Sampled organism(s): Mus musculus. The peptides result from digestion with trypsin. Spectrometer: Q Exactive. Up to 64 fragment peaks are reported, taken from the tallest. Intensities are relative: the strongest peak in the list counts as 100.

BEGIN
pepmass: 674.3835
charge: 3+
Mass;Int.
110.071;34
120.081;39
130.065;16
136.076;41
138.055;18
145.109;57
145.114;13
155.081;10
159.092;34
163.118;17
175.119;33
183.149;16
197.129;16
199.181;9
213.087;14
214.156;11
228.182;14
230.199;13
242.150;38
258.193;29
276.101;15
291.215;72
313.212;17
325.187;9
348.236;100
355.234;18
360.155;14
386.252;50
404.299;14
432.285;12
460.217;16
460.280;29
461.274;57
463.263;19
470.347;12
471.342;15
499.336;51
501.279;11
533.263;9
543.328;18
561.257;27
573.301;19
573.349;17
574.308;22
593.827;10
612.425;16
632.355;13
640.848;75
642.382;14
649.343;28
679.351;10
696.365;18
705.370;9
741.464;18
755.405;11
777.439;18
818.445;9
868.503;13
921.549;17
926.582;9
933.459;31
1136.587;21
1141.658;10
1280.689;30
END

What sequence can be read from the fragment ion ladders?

Precursor m/z 674.3835 at 3+ works out to 2020.129 Da neutral mass.

y ladder, read from the C-terminal end, beginning with water plus a proton (19.018):
y1 291.215: +272.197 = K(+144.10)
y2 348.236: +57.021 = G
y3 463.263: +115.027 = D
y4 649.343: +186.080 = W
y5 921.549: +272.206 = K(+144.10)
y ion 1280.689: +359.140 = an unassigned stretch
From the final y ion to the whole peptide (MH+): 740.45 = an unassigned stretch

Reading from the N-terminal end, the b series starts at a proton (1.007):
b1 258.193: +257.186 = L/I with the terminal +144.10
b2 386.252: +128.059 = Q
b3 499.336: +113.084 = L/I
b4 612.425: +113.089 = L/I
b5 741.464: +129.039 = E

Sequence with mass gaps: [+144.1021]-LQLLE{359.140}K[+144.1021]WDGK[+144.1021]. L stands for leucine or isoleucine, which have the same mass.

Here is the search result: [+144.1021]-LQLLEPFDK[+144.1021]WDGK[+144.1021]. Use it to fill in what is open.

359.140 Da is PFD, whose residues add up to 359.148.
The whole peptide comes to 2020.136 Da, against 2020.129 measured.

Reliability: 99%
Annotated peaks:
120.081 → immonium F
145.109 → cleaved tag
159.092 → immonium W
214.156 → internal QL-CO
230.199 → a1
242.150 → internal QL
258.193 → b1
291.215 → y1
348.236 → y2
355.234 → internal QLL
360.155 → internal PFD
386.252 → b2
461.274 → y5²⁺
463.263 → y3
471.342 → a3
499.336 → b3
574.308 → internal DK[+144.1021]W
612.425 → b4
632.355 → internal PFDK[+144.1021]
640.848 → y8²⁺
649.343 → y4
696.365 → y9-H2O²⁺
705.370 → y9²⁺
741.464 → b5
921.549 → y5
933.459 → internal PFDK[+144.1021]WD
1280.689 → y8